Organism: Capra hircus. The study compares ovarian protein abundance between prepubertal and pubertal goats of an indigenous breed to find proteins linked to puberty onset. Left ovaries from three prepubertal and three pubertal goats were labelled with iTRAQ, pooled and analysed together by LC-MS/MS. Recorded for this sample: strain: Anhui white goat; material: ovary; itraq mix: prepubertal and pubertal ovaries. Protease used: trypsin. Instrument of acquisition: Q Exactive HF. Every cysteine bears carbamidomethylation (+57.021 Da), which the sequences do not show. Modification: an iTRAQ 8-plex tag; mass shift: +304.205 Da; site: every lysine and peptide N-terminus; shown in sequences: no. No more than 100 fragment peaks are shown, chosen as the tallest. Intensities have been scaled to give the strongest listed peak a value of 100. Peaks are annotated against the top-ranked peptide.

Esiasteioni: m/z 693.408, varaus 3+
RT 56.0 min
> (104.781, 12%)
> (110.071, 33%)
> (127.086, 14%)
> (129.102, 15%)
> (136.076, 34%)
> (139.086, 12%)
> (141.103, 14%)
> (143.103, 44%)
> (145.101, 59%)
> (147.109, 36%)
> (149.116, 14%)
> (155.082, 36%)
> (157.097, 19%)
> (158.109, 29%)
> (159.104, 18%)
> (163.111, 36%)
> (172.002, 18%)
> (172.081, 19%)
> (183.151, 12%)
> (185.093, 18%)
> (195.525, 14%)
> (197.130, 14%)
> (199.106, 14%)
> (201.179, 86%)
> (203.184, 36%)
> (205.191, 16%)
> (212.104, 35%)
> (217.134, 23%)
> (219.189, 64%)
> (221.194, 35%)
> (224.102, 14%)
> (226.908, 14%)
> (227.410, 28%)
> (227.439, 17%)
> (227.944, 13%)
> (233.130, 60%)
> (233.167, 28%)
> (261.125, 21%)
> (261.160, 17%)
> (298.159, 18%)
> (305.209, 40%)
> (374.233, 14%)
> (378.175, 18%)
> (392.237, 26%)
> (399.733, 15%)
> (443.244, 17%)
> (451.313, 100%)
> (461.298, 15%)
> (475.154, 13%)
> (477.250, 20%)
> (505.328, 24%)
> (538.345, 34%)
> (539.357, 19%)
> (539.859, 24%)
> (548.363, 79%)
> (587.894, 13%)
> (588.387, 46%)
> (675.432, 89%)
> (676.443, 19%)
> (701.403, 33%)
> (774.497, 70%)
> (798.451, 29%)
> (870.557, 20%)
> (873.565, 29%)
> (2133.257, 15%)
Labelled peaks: 451.31 = y1 +K, 538.35 = y2 +S, 701.40 = y3 +Y, 798.45 = y4 +P, 399.73 = y4^2+, 392.24 = b1 +S, 505.33 = b2 +I, 675.43 = b4 +IG, 774.50 = b5 +V, 873.57 = b6 +V, 261.16 = y2-NH3^2+, 136.08 = immonium Y, 305.21 = whole tag
Sequence: SIIGVVPYFPYSK, 0.99
Theoretical neutral mass: 2077.2073 Da | Share of listed intensity explained: 29% | Bond coverage: 9 of 12 | Precursor neutral mass: 2077.202 Da | Residues the ladder does not order: I3-G4, P7-F9